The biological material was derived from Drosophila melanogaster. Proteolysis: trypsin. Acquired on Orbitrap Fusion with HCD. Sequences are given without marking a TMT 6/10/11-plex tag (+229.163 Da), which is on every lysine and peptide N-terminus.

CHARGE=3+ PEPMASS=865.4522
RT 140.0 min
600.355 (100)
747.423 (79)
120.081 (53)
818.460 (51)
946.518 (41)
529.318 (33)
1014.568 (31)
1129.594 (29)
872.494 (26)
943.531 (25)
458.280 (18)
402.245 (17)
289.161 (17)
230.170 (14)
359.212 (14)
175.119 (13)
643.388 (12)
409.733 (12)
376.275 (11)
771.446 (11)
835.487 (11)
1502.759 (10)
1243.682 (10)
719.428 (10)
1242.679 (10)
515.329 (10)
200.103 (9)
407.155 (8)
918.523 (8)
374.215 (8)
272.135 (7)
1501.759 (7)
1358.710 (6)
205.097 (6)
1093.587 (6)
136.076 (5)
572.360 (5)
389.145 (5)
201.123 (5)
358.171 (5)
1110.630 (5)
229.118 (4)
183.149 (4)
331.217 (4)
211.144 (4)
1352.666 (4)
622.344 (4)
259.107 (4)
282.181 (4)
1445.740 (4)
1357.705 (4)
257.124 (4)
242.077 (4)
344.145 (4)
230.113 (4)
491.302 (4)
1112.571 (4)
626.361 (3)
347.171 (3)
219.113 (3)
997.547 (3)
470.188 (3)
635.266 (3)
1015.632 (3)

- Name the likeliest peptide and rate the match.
  * EVAAFAQFGSDLDAATQQLLNR - very strong, 99%

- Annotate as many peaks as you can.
  y1+	175.119
y2+	289.161
y3+	402.245
y4+	515.329
y5+	643.388
y6+	771.446
y7+	872.494
y8+	943.531
y9+	1014.568
y10+	1129.594
y11+	1242.679
y12+	1357.705
y14+	1501.759
b1+	359.212
b2+	458.280
b3+	529.318
b4+	600.355
b5+	747.423
b6+	818.460
b7+	946.518
b8+	1093.587
b11+	1352.666
y2-NH3+	272.135
y5-NH3+	626.361
y9-NH3+	997.547
y10-NH3+	1112.571
a1+	331.217
a4+	572.360
a5+	719.428
a7+	918.523
internal-AQ	200.103
internal-DL-CO	201.123
internal-FG	205.097
internal-AF	219.113
internal-DL	229.118
internal-TQ	230.113
internal-QQ	257.124
internal-DLD	344.145
internal-FAQ	347.171
internal-TQQ	358.171
internal-FGSD	407.155
immonium F	120.081
intact tag	230.170
y11+ M+1	1243.682
y12+ M+1	1358.710
y14+ M+1	1502.759

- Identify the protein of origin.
  ATP synthase subunit alpha, mitochondrial (blw, P35381), residues 441 to 462.

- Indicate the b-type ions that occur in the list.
  b1, b2, b3, b4, b5, b6, b7, b8 and b11.

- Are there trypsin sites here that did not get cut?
  Zero.

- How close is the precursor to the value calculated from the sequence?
  Taking 865.4519 as the calculated m/z, the error equals +0.3 ppm.